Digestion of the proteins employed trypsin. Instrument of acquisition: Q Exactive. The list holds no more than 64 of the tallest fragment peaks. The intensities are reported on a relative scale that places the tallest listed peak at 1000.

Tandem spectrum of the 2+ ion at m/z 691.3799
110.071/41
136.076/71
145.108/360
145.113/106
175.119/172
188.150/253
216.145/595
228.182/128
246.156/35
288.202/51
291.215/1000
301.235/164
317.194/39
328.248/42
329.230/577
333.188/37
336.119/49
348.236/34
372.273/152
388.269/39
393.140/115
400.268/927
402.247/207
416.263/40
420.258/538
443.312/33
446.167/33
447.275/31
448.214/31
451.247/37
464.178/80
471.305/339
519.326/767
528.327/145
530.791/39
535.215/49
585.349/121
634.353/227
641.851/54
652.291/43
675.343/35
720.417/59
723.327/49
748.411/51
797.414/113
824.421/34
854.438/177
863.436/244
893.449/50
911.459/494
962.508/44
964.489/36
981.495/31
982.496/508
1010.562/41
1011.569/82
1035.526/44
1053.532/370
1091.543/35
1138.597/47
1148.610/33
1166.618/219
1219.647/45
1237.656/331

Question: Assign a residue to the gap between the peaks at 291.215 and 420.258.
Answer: The spacing of 129.043 matches glutamate (E), whose residue mass is 129.043.

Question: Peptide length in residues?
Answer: It has 11 residues.

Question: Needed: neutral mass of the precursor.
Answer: Using (m/z − 1.00728) × 2, the mass is 1380.745 Da.

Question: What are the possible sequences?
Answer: {"(+144.10)-ALAAGGYDVEK(+144.10)": "99%"}

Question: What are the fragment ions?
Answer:
immonium Y: 136.08
cleaved tag: 145.11
a1: 188.15
b1: 216.15
y1: 291.22
a2: 301.24
b2: 329.23
GYD internal: 336.12
a3: 372.27
GGYD internal: 393.14
b3: 400.27
y2-H2O: 402.25
y2: 420.26
a4: 443.31
b4: 471.31
y3: 519.33
b5: 528.33
b6: 585.35
y4: 634.35
a7: 720.42
b7: 748.41
y5: 797.41
y6: 854.44
b8: 863.44
y7-H2O: 893.45
y7: 911.46
b9: 962.51
y8-H2O: 964.49
y8: 982.50
y9-H2O: 1035.53
y9: 1053.53
b10: 1091.54
y10-H2O: 1148.61
y10: 1166.62

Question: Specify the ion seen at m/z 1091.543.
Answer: m/z 1091.543 is due to b10, that is, the first 10 residues (ALAAGGYDVE), charge 1+.